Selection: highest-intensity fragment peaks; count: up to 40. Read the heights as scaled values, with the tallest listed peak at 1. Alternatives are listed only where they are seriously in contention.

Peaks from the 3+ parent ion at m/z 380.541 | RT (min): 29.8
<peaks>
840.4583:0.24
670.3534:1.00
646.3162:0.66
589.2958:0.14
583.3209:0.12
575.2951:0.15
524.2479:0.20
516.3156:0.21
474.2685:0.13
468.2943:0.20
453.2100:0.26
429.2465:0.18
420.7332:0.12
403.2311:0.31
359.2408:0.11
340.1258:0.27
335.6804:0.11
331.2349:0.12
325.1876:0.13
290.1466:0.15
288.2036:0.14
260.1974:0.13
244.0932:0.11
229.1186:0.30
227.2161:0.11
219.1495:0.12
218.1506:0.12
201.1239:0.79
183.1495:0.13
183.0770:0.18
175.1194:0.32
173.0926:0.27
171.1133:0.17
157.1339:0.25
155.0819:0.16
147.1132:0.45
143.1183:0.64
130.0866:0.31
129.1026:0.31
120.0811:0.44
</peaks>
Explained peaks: 129.1026 (y1-H2O), 130.0866 (y1-NH3), 147.1132 (y1), 201.1239 (a2), 218.1506 (y2), 229.1186 (b2), 331.2349 (y3), 335.6804 (y6++), 340.1258 (SDH internal), 420.7332 (y8++), 453.2100 (ISDH internal), 468.2943 (y4), 583.3209 (y5), 670.3534 (y6), 840.4583 (y8)
Suggested sequence: VEAGISDHLAK (0.99)
Chemical formula: C49H82N14O17
Monoisotopic mass: 1138.5982 Da
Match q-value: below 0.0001
From protein: BAG family molecular chaperone regulator 1 (bag1, A5PLC6)
Location: 186-196
Measured neutral mass: 1138.601 Da

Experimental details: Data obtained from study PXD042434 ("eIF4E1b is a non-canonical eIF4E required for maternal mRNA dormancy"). Sample: Danio rerio. Anti-GFP agarose immunoprecipitation from oocyte or embryo lysates, on-bead tryptic digestion; nanoLC (PepMap C18, 120 min gradient) on Orbitrap Exploris 480 or Orbitrap Eclipse with FAIMS, data-dependent acquisition. The protease used was trypsin. The fragments were produced by HCD.